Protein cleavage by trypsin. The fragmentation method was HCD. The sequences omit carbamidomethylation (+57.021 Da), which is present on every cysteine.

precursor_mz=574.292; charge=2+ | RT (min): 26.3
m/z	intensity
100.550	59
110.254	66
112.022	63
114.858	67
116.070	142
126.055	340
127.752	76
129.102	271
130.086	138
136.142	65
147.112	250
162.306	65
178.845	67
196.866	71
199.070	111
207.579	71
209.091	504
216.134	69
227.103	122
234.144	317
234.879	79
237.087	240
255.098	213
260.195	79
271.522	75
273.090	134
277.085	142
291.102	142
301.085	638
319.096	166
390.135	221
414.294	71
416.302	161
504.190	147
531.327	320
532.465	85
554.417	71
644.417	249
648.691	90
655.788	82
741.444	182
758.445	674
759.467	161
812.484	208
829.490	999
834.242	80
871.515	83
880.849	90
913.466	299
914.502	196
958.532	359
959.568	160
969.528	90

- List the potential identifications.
  (+42.01)-M(+15.99)EANIDRIK, firm, 99%

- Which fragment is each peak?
  147.11 y1, 260.20 y2, 416.30 y3, 531.33 y4, 644.42 y5, 758.45 y6, 829.49 y7, 958.53 y8, 319.10 b2, 390.14 b3, 129.10 y1-H2O, 130.09 y1-NH3, 255.10 b2-CH4SO, 301.09 b2-H2O, 291.10 a2

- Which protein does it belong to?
  Guanine nucleotide-binding protein G(I)/G(S)/G(O) subunit gamma-2 (GNG2, P59768), residues 21 to 29.

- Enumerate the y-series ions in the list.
  y1, y2, y3, y4, y5, y6, y7 and y8.

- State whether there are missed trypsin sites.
  No cut occurred after R7, so the count is 1.